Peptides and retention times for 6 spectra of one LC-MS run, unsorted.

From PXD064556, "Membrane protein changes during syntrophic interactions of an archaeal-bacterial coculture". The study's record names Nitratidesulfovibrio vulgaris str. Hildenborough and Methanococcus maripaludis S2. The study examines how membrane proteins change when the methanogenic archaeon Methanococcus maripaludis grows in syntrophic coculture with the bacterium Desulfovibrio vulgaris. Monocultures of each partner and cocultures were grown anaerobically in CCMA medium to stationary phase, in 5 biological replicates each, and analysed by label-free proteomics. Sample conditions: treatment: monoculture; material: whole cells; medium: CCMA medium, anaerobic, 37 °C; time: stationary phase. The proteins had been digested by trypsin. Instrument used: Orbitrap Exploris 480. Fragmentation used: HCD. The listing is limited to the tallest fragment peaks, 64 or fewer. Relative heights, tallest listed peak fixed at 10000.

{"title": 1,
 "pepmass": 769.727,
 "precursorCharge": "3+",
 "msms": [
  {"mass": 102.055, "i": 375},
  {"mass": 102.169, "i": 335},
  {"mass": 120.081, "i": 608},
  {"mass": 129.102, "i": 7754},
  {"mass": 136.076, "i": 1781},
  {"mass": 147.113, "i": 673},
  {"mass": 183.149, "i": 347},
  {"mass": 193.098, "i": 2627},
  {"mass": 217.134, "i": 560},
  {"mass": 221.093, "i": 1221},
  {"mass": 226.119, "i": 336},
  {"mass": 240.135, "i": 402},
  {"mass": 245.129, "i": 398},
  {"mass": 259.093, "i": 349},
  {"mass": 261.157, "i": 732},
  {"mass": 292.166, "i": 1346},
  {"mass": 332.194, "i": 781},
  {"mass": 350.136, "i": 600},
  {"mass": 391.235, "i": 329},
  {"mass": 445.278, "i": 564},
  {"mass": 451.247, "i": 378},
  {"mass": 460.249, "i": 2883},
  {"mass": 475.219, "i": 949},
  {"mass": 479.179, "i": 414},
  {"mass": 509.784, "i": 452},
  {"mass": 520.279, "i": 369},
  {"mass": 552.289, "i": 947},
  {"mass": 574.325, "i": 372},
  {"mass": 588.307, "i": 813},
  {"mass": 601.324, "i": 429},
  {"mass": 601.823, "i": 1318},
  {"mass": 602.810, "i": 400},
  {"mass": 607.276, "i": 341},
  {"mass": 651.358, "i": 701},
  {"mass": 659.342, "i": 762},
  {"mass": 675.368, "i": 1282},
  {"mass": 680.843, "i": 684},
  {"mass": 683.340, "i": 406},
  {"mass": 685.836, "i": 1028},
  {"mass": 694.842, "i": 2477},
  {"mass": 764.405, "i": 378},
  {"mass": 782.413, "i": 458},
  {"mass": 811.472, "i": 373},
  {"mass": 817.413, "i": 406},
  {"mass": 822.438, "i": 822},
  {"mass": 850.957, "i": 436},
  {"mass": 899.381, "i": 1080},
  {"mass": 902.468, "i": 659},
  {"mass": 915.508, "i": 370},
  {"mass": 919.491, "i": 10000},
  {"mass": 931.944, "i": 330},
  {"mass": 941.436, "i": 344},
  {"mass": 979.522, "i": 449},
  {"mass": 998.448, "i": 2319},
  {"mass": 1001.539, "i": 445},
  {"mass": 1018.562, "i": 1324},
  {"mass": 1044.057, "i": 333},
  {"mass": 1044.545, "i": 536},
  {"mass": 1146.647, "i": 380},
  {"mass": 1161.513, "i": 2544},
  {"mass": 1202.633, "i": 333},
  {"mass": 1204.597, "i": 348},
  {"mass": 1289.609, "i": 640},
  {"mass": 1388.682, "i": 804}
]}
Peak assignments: 147.11 = y1 +K, 261.16 = y2 +N, 332.19 = y3 +A, 445.28 = y4 +I, 574.33 = y5 +E, 675.37 = y6 +T, 822.44 = y7 +F, 919.49 = y8 +P, 460.25 = y8++, 1018.56 = y9 +V, 509.78 = y9++, 1146.65 = y10 +K, 850.96 = y14++, 979.52 = y16++ +EK, 221.09 = b2 +GY, 350.14 = b3 +E, 479.18 = b4 +E, 607.28 = b5 +K, 899.38 = b7 +YE, 998.45 = b8 +V, 1161.51 = b9 +Y, 1289.61 = b10 +K, 1388.68 = b11 +V, 694.84 = b11++, 931.94 = b15++, 129.10 = y1-H2O, 902.47 = y8-NH3, 451.25 = y8-H2O++, 1001.54 = y9-NH3, 685.84 = b11-H2O++, 193.10 = a2, 217.13 = int. PF-CO, 245.13 = int. PF, 259.09 = int. EE, 292.17 = int. KY, 391.24 = int. VYK, 475.22 = int. PFTE, 520.28 = int. KYEV, 588.31 = int. PFTEI, 659.34 = int. PFTEIA, 102.06 = immonium E, 120.08 = immonium F, 136.08 = immonium Y
Shortlist:
1. GYEEKYEVYKVPFTEIANK (confidence 0.99)
RT (min): 28.2

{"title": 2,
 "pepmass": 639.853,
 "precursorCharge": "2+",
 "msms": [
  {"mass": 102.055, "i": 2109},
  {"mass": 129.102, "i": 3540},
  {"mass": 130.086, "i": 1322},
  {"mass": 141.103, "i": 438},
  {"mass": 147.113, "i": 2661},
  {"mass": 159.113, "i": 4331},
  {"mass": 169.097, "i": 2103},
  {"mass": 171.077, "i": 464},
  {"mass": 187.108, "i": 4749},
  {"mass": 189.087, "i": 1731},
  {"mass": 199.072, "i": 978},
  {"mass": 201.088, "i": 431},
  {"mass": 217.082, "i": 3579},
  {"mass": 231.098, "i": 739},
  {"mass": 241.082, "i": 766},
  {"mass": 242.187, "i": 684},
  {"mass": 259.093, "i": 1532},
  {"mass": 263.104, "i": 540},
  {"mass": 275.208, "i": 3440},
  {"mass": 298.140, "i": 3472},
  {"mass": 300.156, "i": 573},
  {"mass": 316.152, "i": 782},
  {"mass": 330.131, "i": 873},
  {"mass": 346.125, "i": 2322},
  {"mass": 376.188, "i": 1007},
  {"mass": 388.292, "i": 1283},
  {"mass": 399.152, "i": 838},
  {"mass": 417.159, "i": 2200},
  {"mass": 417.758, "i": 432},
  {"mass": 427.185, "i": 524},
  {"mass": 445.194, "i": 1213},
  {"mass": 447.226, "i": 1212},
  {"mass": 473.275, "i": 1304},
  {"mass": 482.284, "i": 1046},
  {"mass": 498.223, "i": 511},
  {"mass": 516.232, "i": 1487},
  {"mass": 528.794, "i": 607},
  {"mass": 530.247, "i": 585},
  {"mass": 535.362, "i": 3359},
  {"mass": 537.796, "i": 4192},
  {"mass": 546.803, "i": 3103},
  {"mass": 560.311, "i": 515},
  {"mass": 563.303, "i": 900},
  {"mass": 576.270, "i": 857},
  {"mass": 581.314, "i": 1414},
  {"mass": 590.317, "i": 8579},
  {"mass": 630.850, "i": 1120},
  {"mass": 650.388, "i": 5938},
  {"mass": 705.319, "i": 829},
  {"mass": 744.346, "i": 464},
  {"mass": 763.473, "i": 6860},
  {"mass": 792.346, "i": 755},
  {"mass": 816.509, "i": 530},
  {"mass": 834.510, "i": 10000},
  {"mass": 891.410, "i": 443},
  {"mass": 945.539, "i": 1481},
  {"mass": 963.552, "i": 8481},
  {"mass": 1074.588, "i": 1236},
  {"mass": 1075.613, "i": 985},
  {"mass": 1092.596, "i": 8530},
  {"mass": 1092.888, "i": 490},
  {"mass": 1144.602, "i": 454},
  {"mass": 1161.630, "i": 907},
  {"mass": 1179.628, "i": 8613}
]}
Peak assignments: 147.11 = y1 +K, 275.21 = y2 +K, 388.29 = y3 +I, 535.36 = y4 +F, 650.39 = y5 +D, 763.47 = y6 +I, 834.51 = y7 +A, 417.76 = y7++, 963.55 = y8 +E, 482.28 = y8++, 1092.60 = y9 +E, 546.80 = y9++, 1179.63 = y10 +S, 590.32 = y10++, 187.11 = b2 +VS, 316.15 = b3 +E, 445.19 = b4 +E, 516.23 = b5 +A, 744.35 = b7 +ID, 891.41 = b8 +F, 129.10 = y1-H2O, 130.09 = y1-NH3, 945.54 = y8-H2O, 473.28 = y8-H2O++, 1074.59 = y9-H2O, 537.80 = y9-H2O++, 581.31 = y10-H2O++, 169.10 = b2-H2O, 298.14 = b3-H2O, 427.19 = b4-H2O, 498.22 = b5-H2O, 159.11 = a2, 630.85 = p-H2O++, 189.09 = int. SE-CO, 199.07 = int. SE-H2O, 201.09 = int. EA, 217.08 = int. SE, 231.10 = int. EE-CO, 241.08 = int. EE-H2O, 242.19 = int. IK, 259.09 = int. EE, 263.10 = int. DF, 300.16 = int. AID, 330.13 = int. EEA, 346.13 = int. SEE, 376.19 = int. IDF, 447.23 = int. AIDF, 102.06 = immonium E
Shortlist:
1. VSEEAIDFIKK (confidence 0.99)
RT (min): 23.7

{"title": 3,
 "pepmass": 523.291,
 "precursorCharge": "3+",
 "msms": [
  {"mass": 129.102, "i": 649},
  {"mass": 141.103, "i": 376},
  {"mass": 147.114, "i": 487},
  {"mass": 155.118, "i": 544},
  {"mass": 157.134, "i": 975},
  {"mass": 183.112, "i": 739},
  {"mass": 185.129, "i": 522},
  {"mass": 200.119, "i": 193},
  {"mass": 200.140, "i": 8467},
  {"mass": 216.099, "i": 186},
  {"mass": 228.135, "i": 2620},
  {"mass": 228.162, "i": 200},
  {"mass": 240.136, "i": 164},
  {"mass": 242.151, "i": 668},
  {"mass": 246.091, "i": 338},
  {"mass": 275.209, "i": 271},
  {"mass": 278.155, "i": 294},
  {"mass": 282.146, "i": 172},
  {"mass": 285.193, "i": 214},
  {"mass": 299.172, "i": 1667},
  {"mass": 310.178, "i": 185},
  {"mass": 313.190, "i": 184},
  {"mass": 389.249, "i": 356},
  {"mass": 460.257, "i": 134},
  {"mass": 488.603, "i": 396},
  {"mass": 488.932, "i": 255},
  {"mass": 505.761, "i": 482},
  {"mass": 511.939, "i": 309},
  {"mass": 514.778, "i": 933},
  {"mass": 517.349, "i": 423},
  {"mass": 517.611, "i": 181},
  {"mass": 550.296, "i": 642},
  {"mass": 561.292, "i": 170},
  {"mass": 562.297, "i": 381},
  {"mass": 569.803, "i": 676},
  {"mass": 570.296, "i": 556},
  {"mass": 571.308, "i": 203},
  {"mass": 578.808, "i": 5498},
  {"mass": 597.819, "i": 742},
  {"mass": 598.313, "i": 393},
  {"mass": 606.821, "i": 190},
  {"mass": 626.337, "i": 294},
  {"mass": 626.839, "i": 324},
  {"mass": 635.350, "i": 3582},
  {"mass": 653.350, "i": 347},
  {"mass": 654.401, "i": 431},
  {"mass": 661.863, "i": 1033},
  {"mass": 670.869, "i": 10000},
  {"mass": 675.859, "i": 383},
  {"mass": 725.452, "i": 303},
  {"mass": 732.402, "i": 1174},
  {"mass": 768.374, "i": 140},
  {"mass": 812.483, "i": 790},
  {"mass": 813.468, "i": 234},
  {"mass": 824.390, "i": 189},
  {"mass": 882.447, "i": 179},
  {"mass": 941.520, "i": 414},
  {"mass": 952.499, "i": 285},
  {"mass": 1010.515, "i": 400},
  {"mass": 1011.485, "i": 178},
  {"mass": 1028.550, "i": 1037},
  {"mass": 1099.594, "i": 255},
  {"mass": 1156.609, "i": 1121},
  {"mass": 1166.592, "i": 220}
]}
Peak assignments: 147.11 = y1 +K, 275.21 = y2 +K, 389.25 = y3 +N, 517.35 = y4 +K, 654.40 = y5 +H, 725.45 = y6 +A, 812.48 = y7 +S, 941.52 = y8 +E, 1028.55 = y9 +S, 514.78 = y9++, 1099.59 = y10 +A, 550.30 = y10++, 1156.61 = y11 +G, 578.81 = y11++, 635.35 = y12++ +L, 670.87 = y13++ +A, 228.14 = b2 +NI, 299.17 = b3 +A, 129.10 = y1-H2O, 569.80 = y11-H2O++, 570.30 = y11-NH3++, 626.34 = y12-H2O++, 626.84 = y12-NH3++, 661.86 = y13-H2O++, 282.15 = b3-NH3, 200.14 = a2, 517.61 = p-NH3+++, 157.13 = int. IA-CO, 185.13 = int. IA, 216.10 = int. GAS, 242.15 = int. ALG, 313.19 = int. ALGA
Shortlist:
1. NIALGASESAHKNKK (confidence 0.99)
RT (min): 7.5

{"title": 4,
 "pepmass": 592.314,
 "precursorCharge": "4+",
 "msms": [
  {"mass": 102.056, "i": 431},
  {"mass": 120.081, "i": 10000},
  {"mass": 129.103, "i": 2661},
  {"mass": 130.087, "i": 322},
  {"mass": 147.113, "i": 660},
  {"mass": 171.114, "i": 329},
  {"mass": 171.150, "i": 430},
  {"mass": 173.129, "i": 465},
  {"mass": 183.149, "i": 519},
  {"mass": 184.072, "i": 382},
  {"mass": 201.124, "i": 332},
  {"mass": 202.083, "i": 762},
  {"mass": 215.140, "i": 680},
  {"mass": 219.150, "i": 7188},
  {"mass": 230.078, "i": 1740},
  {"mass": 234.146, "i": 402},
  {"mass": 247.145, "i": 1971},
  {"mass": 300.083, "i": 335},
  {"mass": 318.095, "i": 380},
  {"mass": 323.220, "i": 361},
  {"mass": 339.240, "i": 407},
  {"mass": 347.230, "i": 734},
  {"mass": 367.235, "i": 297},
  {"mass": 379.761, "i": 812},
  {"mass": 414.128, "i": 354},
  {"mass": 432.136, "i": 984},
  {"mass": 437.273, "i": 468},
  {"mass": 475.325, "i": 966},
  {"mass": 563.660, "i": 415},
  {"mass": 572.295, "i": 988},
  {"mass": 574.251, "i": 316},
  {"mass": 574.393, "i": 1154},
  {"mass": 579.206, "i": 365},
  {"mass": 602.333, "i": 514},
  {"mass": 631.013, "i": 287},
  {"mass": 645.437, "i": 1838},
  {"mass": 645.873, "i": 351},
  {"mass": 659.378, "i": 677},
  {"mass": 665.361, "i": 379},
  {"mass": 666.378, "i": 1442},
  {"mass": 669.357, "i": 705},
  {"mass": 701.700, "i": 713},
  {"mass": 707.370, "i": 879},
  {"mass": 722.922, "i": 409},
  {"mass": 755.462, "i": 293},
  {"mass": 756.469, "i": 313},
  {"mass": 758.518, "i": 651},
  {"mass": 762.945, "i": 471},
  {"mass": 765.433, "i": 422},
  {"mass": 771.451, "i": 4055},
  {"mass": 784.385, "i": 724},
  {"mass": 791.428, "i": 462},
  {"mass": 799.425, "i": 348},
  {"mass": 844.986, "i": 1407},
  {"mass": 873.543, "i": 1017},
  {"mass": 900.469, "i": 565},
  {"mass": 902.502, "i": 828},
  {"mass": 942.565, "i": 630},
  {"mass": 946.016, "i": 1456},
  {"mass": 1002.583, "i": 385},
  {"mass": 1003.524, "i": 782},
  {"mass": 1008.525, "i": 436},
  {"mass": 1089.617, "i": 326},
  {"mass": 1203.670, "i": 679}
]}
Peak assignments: 147.11 = y1 +K, 234.15 = y2 +S, 347.23 = y3 +L, 475.33 = y4 +K, 574.39 = y5 +V, 645.44 = y6 +A, 323.22 = y6++, 758.52 = y7 +L, 379.76 = y7++, 873.54 = y8 +D, 437.27 = y8++, 1002.58 = y9 +E, 1089.62 = y10 +S, 1203.67 = y11 +N, 602.33 = y11++, 666.38 = y12++ +K, 722.92 = y13++ +I, 771.45 = y14++ +P, 844.99 = y15++ +F, 563.66 = y15+++, 902.50 = y16++ +D, 946.02 = y17++ +S, 631.01 = y17+++, 1003.52 = y18++ +D, 669.36 = y18+++, 707.37 = y19+++ +N, 247.15 = b2 +FV, 129.10 = y1-H2O, 130.09 = y1-NH3, 762.95 = y14-NH3++, 219.15 = a2, 171.11 = int. AV, 173.13 = int. LS-CO, 184.07 = int. NS-H2O, 201.12 = int. LS, 202.08 = int. NS, 230.08 = int. ND, 300.08 = int. DSD-H2O, 318.10 = int. DSD, 339.24 = int. PIK, 432.14 = int. NDSD, 102.06 = immonium E, 120.08 = immonium F
Shortlist:
1. FVNDSDFPIKNSEDLAVKLSK (confidence 0.99)
RT (min): 30.0

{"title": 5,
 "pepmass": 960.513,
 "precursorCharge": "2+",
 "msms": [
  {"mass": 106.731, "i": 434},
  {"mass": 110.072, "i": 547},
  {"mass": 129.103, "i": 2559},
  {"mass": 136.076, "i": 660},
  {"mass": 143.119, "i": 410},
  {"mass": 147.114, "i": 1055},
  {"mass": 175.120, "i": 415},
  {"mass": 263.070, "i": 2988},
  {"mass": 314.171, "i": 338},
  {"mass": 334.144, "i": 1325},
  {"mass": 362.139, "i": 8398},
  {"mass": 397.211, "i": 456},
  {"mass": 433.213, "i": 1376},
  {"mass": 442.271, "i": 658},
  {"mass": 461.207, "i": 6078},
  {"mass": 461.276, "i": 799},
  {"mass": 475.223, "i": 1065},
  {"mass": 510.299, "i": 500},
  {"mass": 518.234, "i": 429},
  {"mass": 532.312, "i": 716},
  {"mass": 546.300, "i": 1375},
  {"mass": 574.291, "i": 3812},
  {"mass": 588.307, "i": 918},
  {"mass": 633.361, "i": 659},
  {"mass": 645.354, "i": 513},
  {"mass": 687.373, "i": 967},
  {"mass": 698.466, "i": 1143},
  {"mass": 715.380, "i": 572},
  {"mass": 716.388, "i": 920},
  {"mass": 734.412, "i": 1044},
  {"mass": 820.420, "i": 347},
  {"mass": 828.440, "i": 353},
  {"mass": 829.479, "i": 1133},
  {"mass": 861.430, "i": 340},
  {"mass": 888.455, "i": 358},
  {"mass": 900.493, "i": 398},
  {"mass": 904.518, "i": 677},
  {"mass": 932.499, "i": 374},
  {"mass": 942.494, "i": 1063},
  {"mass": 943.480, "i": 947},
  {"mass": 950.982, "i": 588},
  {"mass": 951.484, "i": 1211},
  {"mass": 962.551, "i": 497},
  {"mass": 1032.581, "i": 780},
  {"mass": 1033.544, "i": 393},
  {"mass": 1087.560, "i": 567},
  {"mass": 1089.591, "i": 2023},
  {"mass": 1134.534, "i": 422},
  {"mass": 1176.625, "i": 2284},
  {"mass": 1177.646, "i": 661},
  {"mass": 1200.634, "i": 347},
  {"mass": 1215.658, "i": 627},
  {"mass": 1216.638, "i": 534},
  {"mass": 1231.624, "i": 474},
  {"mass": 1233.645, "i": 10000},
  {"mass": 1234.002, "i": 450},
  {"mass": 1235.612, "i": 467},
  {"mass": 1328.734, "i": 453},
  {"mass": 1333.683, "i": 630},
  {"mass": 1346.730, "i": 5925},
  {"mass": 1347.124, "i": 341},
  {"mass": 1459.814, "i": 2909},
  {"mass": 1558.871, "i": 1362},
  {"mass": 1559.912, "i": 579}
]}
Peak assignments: 147.11 = y1 +K, 461.28 = y4 +SNI, 532.31 = y5 +A, 633.36 = y6 +T, 734.41 = y7 +T, 904.52 = y9 +GL, 1032.58 = y11 +AG, 1089.59 = y12 +G, 1176.63 = y13 +S, 1233.65 = y14 +G, 1346.73 = y15 +I, 1459.81 = y16 +I, 1558.87 = y17 +V, 829.48 = y18++ +V, 263.07 = b2 +M[Oxidation]D, 362.14 = b3 +V, 461.21 = b4 +V, 574.29 = b5 +I, 687.37 = b6 +I, 888.46 = b9 +GSG, 129.10 = y1-H2O, 716.39 = y7-H2O, 1216.64 = y14-NH3, 1328.73 = y15-H2O, 397.21 = b4-CH4SO, 334.14 = a3, 433.21 = a4, 546.30 = a5, 314.17 = int. DVV
Shortlist:
1. M[Oxidation]DVVIIGSGAGGLTTASNIK (confidence 0.99)
RT (min): 29.0

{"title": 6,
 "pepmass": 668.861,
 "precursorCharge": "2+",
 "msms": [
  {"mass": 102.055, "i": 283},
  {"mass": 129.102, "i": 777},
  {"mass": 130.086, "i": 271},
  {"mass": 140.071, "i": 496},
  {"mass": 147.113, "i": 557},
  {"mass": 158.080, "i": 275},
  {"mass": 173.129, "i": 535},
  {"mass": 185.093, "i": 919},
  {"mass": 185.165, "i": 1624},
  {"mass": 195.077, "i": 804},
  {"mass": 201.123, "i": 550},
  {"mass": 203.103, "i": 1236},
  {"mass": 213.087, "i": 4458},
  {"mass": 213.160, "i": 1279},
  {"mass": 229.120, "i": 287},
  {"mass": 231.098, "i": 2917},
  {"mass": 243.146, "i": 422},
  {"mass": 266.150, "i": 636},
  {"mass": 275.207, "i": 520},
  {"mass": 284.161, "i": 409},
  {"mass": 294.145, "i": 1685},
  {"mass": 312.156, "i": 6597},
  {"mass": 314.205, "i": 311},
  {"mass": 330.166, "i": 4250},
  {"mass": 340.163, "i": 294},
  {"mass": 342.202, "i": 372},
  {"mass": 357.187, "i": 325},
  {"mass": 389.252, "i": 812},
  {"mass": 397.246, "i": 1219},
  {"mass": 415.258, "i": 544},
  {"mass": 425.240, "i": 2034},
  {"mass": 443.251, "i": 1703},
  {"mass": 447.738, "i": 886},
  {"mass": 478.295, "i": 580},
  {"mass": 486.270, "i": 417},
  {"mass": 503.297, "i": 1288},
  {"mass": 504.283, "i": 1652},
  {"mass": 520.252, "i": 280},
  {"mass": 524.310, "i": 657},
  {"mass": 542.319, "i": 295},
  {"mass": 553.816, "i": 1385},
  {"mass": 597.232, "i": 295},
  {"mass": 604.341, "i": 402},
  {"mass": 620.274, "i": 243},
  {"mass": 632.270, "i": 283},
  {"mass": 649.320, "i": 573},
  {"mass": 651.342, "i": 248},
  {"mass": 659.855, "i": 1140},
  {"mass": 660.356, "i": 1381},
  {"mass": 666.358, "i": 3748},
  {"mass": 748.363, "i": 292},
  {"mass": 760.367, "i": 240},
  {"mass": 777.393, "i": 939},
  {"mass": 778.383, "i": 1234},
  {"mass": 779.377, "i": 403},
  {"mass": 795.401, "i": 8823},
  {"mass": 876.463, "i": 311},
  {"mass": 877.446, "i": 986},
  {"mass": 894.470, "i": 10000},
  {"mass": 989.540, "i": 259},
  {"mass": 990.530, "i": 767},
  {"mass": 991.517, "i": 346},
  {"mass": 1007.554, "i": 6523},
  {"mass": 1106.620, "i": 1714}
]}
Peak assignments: 147.11 = y1 +K, 275.21 = y2 +K, 389.25 = y3 +N, 503.30 = y4 +N, 666.36 = y5 +Y, 795.40 = y6 +E, 894.47 = y7 +V, 447.74 = y7++, 1007.55 = y8 +L, 504.28 = y8++, 1106.62 = y9 +V, 553.82 = y9++, 604.34 = y10++ +T, 231.10 = b2 +ET, 330.17 = b3 +V, 443.25 = b4 +L, 542.32 = b5 +V, 129.10 = y1-H2O, 130.09 = y1-NH3, 486.27 = y4-NH3, 777.39 = y6-H2O, 876.46 = y7-H2O, 877.45 = y7-NH3, 989.54 = y8-H2O, 990.53 = y8-NH3, 213.09 = b2-H2O, 312.16 = b3-H2O, 425.24 = b4-H2O, 524.31 = b5-H2O, 102.06 = a1, 203.10 = a2, 415.26 = a4, 659.86 = p-H2O++, 173.13 = int. TV-CO, 185.17 = int. VL-CO, 201.12 = int. TV, 213.16 = int. VL, 229.12 = int. VE, 243.15 = int. NK, 314.21 = int. TVL, 342.20 = int. LVE, 357.19 = int. NNK, 520.25 = int. YNNK, 660.36 = p-H2O++ iso1
Shortlist:
1. ETVLVEYNNKK (confidence 0.99)
RT (min): 14.5